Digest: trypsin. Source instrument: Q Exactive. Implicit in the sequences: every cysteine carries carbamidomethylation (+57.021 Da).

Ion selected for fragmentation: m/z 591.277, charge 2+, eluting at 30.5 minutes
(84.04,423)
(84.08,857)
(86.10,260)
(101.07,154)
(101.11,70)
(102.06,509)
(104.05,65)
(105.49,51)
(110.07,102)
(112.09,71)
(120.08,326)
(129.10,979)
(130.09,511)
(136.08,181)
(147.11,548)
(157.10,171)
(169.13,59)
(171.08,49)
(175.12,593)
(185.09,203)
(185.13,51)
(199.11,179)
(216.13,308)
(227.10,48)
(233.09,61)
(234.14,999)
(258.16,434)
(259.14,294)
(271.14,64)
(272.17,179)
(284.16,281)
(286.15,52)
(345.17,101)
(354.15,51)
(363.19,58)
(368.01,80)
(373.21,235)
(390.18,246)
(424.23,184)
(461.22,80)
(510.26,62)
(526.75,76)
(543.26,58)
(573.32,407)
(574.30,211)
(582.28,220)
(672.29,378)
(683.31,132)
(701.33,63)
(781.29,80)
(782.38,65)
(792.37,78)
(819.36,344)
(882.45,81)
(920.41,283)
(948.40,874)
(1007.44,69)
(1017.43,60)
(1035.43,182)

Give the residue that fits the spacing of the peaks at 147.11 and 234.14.
Measured gap 87.03 versus residue mass 87.03: a match to serine (S).

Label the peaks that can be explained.
y1 +K: 147.11
y2 +S: 234.14
y3 +Q(deam): 363.19
y4 +F: 510.26
y8(2+): 526.75
b2 +ER: 286.15
b4 +EQ: 543.26
b5 +E: 672.29
b6 +F: 819.36
b7 +Q(deam): 948.40
b8 +S: 1035.43
y1-H2O: 129.10
y1-NH3: 130.09
y2-H2O: 216.13
y3-H2O: 345.17
b8-H2O: 1017.43
a1: 102.06
a2: 258.16
a7: 920.41
a8: 1007.44
parent-H2O(2+): 582.28
immonium E-H2O: 84.04
immonium K-NH3: 84.08
immonium Q: 101.07
immonium K: 101.11
immonium R-NH3: 112.09
immonium F: 120.08

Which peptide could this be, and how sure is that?
1. EREQEFQ(deam)SK (prob. 0.99)

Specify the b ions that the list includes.
b2, b4, b5, b6, b7 and b8.

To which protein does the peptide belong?
V-type proton ATPase subunit G 2 (ATP6V1G2, Q5TM18, Macaca mulatta), residues 50 to 58 (not unique: other genes encoding it, 2).

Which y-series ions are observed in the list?
y1, y2, y3, y4 and y8.

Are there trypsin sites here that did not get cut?
The peptide has 1, after R2.